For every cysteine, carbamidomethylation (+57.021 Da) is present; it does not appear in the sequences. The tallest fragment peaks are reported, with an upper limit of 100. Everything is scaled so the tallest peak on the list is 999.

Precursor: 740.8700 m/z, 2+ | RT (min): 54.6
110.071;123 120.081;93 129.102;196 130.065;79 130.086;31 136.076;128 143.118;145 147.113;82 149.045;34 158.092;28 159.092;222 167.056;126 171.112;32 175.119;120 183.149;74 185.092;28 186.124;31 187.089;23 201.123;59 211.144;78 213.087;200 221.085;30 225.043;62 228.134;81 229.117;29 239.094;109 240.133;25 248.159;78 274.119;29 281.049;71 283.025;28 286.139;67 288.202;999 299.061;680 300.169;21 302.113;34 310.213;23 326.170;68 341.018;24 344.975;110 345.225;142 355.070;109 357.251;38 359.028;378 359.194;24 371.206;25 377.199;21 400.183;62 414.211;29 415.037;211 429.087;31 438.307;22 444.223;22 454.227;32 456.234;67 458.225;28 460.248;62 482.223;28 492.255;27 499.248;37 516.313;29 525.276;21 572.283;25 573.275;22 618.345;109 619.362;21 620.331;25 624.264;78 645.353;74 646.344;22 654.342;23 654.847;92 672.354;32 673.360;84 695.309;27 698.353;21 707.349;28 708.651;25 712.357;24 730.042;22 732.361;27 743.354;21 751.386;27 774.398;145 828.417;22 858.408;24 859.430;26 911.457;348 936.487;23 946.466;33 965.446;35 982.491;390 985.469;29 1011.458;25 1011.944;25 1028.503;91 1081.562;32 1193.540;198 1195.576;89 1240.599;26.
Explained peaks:
288.20 → y2
982.49 → y8
911.46 → y7
1193.54 → b11
774.40 → y6
110.07 → imm H
175.12 → y1
654.85 → y11(2+)
645.35 → y5
286.14 → b3
456.23 → y7(2+)
400.18 → b4
499.25 → b5
1081.56 → y9
516.31 → y4
482.22 → b5-17
707.35 → b7
158.09 → y1-17
732.36 → p-17(2+)
712.36 → y12(2+)
Interpretation: GDLNVAHEEIDLR (0.99)
PTMs: none | Chemical formula: C62H101N19O23 | Theoretical neutral mass: 1479.7318 Da | Share of listed intensity explained: 35% | Bond coverage: 11 of 12 | From protein: DNA repair nuclease/redox regulator APEX1 (APEX1, P27695)

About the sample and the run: Sample source (organism): Homo sapiens. Precursors were fragmented using HCD.